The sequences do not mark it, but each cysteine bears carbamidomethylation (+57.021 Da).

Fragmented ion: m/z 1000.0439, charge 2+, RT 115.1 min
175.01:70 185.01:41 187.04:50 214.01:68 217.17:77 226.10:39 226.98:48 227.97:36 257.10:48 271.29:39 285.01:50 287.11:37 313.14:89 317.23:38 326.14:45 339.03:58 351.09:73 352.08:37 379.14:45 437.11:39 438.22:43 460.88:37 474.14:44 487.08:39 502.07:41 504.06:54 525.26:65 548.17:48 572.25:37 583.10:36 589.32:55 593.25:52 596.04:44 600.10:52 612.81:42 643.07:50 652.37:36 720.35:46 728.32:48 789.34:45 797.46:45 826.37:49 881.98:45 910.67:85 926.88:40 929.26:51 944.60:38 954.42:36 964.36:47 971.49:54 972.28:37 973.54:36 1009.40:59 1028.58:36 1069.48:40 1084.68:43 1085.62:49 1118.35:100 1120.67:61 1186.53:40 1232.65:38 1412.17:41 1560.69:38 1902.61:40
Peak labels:
175.01	y1 +R
487.08	y4 +PNT
728.32	y6 +QL
971.49	y8 +GW
1118.35	y9 +F
214.01	b2 +(+43.01)-AV
313.14	b3 +V
525.26	b5 +VI
1028.58	b9
1085.62	b10 +G
285.01	a3
Top hit: (+43.01)-AVVVIQDIFGWQLPNTR
Confidence: high
Formula: C92H143N25O25
Intensity explained: 22%
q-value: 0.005
Neutral mass: 1998.073 Da
Order taken from the database: A1-V2, V4-I5, Q6-I8, Q12-L13, P14-T16

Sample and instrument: The digestion used trypsin. Fragmentation was done with HCD. Fragment masses are of low resolution, good to about 0.5 m/z.